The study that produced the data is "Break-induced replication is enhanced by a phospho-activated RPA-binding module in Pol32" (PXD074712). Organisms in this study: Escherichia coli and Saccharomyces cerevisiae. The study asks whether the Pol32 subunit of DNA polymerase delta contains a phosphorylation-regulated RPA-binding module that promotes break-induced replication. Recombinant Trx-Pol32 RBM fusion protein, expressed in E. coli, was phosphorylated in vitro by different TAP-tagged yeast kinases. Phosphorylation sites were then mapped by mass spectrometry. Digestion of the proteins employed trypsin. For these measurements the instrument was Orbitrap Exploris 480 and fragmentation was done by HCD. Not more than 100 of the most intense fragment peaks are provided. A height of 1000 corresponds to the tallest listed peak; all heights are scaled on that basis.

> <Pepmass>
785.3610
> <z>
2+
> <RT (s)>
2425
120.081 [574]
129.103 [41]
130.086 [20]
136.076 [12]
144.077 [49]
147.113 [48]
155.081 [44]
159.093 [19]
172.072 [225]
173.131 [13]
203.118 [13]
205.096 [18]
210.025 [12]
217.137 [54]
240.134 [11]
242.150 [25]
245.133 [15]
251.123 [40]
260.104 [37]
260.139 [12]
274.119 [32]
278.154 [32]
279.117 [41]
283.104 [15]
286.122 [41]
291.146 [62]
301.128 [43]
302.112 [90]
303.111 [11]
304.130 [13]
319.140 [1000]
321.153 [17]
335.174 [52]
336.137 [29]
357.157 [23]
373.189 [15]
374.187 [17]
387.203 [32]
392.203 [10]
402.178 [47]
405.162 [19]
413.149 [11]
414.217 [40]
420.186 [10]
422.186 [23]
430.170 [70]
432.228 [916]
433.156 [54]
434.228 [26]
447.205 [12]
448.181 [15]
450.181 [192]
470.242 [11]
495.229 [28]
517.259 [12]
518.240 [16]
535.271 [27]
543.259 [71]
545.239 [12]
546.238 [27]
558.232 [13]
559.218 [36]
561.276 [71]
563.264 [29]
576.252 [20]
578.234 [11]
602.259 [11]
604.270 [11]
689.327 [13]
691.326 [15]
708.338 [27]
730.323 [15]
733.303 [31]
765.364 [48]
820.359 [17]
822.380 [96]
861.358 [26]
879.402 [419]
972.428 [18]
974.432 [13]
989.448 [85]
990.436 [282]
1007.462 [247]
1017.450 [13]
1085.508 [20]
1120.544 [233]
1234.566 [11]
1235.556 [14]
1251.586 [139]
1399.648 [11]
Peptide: NGFMIQGGGFEPGMK, 0.99
Elemental formula: C69H104N18O20S2
Calculated mass: 1568.7116 Da
Explained intensity: 87%
Backbone bonds with an ion: 13 of 14
Species: Escherichia coli
Neutral mass: 1568.707 Da
Specificity: one end was not made by the enzyme
Matched peaks: 319.140 [b3+], 432.228 [y4+], 120.081 [immonium F], 879.402 [y9+], 990.436 [y10-NH3+], 1007.462 [y10+], 1120.544 [y11+], 172.072 [b2+], 450.181 [b4+], 1251.586 [y12+], 822.380 [y8+], 302.112 [b3-NH3+], 989.448 [y10-H2O+], 561.276 [y5+], 543.259 [y5-H2O+], 291.146 [a3+], 433.156 [b4-NH3+], 217.137 [internal-MI-CO], 335.174 [y3+], 144.077 [a2+], 765.364 [y7+], 147.113 [y1+], 155.081 [internal-PG], 301.128 [b3-H2O+], 129.103 [y1-H2O+], 286.122 [internal-PGM], 279.117 [internal-FM], 251.123 [internal-FM-CO], 414.217 [y4-H2O+], 278.154 [y2+], 563.264 [b5+], 336.137 [internal-GFM], 495.229 [y10-H2O++], 546.238 [b5-NH3+], 708.338 [y6+], 535.271 [a5+], 242.150 [internal-IQ], 422.186 [a4+], 130.086 [y1-NH3+], 205.096 [internal-GF], 245.133 [internal-MI], 691.326 [b6+], 373.189 [internal-MIQ], 1235.556 [b12+], 1234.566 [y12-NH3+], 392.203 [internal-FMI]